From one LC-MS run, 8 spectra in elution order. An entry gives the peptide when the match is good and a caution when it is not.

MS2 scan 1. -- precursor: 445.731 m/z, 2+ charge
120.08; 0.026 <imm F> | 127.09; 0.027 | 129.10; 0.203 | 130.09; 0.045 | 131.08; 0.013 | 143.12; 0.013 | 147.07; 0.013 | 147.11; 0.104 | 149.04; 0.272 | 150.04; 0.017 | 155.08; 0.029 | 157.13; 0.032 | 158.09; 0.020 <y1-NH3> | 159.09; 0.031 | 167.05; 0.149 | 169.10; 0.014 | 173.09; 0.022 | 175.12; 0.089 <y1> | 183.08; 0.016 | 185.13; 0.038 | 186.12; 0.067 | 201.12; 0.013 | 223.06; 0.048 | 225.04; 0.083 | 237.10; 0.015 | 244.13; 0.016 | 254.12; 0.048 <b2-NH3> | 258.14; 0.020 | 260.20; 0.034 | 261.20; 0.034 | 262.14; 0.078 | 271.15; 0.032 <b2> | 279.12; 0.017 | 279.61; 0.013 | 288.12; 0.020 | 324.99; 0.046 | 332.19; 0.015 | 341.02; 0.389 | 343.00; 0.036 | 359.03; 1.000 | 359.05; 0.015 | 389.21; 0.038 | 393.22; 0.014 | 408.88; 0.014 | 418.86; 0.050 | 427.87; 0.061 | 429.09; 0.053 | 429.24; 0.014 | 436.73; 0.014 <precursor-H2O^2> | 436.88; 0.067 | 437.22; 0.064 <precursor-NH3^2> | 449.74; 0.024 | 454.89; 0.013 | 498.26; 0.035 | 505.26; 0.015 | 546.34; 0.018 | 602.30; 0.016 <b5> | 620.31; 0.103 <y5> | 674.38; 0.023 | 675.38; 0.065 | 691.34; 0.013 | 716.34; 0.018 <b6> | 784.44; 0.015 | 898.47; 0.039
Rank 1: NRPSFNR
Match probability: 0.30

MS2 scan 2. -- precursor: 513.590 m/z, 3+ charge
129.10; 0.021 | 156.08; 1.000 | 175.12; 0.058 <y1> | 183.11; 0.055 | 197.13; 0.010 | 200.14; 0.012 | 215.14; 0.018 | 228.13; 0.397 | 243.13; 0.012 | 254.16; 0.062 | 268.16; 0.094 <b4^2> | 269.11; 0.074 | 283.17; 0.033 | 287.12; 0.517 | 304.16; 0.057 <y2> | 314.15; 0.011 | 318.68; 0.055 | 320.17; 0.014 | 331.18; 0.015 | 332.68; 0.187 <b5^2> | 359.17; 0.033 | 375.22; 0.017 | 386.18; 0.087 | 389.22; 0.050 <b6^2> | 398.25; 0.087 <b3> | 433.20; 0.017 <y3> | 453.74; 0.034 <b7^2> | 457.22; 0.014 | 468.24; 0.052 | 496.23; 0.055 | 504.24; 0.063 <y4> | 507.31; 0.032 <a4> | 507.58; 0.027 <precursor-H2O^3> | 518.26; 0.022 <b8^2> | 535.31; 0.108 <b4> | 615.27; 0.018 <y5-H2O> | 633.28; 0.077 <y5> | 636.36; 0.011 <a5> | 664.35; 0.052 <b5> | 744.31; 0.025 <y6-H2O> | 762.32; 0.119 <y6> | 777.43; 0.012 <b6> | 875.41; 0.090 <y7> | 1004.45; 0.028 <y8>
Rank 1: R[Methyl]VQHELEEAEER
Match probability: 0.85
Species: Mus musculus

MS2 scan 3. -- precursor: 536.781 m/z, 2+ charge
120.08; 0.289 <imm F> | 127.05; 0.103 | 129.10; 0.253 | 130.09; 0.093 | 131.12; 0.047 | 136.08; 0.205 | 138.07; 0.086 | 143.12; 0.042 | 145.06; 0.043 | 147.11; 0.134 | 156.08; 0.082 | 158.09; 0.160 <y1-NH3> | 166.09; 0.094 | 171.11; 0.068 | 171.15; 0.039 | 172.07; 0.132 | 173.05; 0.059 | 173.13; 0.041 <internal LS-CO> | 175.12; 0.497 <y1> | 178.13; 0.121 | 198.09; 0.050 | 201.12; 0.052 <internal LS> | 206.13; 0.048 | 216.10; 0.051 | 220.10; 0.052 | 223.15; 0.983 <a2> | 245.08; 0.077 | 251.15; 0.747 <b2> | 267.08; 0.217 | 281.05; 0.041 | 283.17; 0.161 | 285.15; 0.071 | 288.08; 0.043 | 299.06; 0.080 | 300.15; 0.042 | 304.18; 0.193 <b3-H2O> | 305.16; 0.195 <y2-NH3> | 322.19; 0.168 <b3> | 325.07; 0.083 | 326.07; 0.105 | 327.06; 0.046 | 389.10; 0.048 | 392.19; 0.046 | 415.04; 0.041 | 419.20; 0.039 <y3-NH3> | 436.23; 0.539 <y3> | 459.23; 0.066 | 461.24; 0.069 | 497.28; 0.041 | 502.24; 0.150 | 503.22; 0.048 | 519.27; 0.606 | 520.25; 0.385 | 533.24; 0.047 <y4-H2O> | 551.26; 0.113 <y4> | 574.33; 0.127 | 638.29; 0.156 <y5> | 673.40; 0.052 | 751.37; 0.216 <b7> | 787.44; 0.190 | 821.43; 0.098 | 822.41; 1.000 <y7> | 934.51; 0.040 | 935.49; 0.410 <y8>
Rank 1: HLALSN[Deamidated]NFR
Match probability: 0.95
Species: Mus musculus

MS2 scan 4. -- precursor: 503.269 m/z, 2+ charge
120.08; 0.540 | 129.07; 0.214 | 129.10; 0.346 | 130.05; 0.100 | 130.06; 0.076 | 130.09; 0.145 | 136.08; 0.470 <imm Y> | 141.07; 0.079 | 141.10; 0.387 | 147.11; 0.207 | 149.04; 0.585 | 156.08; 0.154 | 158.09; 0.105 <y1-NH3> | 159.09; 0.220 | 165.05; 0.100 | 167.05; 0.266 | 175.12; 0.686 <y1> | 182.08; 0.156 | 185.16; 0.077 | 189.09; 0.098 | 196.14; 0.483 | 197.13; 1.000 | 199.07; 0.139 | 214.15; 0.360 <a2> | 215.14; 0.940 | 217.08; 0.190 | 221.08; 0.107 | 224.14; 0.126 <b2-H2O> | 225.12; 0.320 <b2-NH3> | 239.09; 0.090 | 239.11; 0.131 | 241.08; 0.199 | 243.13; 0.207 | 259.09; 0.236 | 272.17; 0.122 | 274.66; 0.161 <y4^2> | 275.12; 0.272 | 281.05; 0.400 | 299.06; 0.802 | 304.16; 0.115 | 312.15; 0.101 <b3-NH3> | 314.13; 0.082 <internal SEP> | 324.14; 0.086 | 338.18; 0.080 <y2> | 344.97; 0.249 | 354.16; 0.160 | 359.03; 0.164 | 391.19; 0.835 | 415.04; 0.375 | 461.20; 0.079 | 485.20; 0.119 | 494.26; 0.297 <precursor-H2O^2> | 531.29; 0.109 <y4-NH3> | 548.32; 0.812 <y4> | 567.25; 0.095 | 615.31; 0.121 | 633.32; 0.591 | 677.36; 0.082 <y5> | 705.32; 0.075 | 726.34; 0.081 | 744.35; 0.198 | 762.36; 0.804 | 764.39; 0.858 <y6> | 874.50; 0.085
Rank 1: QISEPLYR
Match probability: 0.99
Species: Mus musculus

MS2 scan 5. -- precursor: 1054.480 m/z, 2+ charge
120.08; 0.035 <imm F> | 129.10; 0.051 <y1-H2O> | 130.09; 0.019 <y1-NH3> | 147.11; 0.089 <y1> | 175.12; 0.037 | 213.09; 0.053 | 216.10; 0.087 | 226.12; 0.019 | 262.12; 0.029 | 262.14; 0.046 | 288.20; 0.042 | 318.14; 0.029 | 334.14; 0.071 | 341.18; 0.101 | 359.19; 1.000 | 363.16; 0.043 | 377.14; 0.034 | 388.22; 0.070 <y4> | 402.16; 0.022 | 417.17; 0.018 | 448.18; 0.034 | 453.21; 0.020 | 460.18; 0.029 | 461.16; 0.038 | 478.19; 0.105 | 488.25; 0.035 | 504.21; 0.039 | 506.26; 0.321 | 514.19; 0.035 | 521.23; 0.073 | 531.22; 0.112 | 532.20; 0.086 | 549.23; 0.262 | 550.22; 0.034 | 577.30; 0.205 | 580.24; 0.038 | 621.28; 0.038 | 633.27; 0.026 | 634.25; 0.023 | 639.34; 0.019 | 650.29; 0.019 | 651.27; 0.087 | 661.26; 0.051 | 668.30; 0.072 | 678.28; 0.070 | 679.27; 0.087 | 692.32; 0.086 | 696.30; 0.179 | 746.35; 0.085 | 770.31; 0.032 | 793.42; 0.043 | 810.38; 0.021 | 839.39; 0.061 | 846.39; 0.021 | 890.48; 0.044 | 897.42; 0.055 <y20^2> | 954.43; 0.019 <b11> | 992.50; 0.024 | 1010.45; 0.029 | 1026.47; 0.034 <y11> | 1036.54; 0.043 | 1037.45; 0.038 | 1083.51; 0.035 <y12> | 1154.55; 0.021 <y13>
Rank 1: GEAGPP[Oxidation]GPAGFAGPP[Oxidation]GADGQP[Oxidation]GAK
Match probability: 0.30
Next best: GEAGPPGP[Oxidation]AGFAGPP[Oxidation]GADGQP[Oxidation]GAK (confidence 0.05)

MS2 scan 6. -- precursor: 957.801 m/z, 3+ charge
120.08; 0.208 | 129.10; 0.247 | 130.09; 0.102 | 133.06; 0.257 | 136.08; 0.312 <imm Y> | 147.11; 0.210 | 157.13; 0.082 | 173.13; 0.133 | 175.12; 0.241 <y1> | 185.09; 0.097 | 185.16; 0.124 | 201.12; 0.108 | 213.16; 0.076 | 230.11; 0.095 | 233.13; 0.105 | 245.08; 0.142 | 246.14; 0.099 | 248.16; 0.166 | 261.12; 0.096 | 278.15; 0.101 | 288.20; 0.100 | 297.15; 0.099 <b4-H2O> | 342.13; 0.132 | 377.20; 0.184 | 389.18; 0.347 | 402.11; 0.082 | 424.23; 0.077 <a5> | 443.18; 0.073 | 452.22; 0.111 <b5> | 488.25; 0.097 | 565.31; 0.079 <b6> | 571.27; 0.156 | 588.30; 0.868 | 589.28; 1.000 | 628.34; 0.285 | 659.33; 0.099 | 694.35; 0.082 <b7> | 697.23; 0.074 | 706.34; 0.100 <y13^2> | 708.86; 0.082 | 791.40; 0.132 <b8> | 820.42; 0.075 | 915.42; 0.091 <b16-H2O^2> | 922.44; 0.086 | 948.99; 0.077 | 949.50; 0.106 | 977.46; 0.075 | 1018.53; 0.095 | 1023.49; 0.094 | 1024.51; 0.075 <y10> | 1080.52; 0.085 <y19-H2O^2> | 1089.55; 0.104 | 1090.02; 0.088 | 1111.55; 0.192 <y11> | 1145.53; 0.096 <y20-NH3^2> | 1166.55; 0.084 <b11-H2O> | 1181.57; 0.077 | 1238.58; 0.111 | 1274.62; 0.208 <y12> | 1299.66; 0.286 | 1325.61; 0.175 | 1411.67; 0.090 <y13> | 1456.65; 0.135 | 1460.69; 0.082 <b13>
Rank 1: GASVHIEPYTELYHYSSSVITSSSTR
Match probability: 0.90
Species: Mus musculus

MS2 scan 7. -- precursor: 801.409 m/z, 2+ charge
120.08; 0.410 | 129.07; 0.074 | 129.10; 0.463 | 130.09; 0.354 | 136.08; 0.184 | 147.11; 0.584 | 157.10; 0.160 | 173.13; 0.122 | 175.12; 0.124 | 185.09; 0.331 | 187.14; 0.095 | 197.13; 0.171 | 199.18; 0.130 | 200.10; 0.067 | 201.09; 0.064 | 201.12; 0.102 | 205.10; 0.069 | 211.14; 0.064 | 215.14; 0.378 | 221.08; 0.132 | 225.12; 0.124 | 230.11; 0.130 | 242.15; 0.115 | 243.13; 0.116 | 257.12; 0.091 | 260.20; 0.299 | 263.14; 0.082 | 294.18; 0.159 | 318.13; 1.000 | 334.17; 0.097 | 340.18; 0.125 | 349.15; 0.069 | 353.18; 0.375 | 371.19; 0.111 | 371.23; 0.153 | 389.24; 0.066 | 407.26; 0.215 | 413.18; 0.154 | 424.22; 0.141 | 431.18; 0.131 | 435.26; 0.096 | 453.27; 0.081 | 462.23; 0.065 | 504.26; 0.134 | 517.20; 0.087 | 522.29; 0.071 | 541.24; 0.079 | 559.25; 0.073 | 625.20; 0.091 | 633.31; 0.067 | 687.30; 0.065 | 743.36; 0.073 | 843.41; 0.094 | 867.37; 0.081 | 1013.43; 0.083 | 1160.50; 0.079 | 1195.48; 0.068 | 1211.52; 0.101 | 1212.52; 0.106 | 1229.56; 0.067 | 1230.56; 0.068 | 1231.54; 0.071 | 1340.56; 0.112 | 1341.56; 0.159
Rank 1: not identified

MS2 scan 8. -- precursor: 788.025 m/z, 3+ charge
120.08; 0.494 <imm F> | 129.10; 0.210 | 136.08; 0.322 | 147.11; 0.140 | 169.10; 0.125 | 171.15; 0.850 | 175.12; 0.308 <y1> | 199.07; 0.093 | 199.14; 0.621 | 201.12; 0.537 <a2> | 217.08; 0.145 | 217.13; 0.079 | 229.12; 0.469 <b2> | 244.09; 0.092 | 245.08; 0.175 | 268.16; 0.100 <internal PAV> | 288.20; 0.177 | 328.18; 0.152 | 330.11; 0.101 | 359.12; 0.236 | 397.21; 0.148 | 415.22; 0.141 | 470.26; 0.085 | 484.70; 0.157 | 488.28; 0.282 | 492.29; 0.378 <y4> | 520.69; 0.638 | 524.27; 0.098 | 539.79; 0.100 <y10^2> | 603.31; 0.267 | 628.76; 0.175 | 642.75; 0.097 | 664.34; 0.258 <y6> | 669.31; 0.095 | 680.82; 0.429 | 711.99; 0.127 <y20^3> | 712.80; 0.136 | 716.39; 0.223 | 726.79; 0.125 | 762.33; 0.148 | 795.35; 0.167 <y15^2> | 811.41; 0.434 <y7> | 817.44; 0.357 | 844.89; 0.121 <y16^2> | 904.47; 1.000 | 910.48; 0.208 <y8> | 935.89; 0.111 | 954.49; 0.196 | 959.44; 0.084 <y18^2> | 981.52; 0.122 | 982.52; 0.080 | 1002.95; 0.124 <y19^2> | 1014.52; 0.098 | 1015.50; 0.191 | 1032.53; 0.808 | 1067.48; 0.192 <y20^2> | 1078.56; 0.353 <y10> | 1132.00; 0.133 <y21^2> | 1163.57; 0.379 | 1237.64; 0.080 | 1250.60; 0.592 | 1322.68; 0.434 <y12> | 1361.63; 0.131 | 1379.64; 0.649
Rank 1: VEESTQVGGDPFPAVFGDFLGR with a calcium ion in place of two protons (+37.947 Da) (unlocalised)
Match probability: 0.90
Species: Mus musculus

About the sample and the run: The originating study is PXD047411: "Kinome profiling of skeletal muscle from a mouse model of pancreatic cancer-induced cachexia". Organism(s): Mus musculus. Experimental condition: strain: C57BL/6J; material: quadriceps muscle; extract: multiplexed kinase inhibitor bead enrichment. Protein digestion was performed with trypsin. Fragmentation by HCD; spectra measured on Q Exactive HF.